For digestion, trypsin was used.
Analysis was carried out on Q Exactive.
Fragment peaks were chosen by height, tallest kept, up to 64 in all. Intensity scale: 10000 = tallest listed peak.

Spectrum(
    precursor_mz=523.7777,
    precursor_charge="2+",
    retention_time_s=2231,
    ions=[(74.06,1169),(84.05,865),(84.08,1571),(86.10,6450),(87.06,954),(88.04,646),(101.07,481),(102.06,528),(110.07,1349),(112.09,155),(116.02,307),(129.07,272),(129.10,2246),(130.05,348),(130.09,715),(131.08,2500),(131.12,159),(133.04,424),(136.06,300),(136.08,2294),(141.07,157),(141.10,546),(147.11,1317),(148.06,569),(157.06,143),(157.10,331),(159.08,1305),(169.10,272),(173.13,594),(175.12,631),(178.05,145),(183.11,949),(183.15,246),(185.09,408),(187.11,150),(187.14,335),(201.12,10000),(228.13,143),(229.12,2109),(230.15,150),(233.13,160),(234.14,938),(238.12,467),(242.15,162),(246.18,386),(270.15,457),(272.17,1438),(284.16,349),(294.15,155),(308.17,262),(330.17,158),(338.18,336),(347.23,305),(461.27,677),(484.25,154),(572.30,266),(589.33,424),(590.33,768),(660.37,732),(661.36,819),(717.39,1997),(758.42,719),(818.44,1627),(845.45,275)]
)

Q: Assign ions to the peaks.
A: 74.06 imm(T), 84.05 imm(Q-NH3), 84.08 imm(K-NH3), 86.10 imm(L/I), 87.06 imm(N), 88.04 a1, 101.07 imm(Q), 129.07 internal GA, 129.10 y1-H2O, 130.09 y1-NH3, 131.08 internal TG-CO, 141.07 internal TG-H2O, 147.11 y1, 159.08 internal TG, 201.12 a2, 228.13 internal NL, 229.12 b2, 234.14 y2, 330.17 b3, 347.23 y3, 461.27 y4, 572.30 y5-NH3, 589.33 y5, 660.37 y6, 717.39 y7, 818.44 y8

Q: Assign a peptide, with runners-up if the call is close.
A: DLTGAQNLSK
Assignment confidence: very high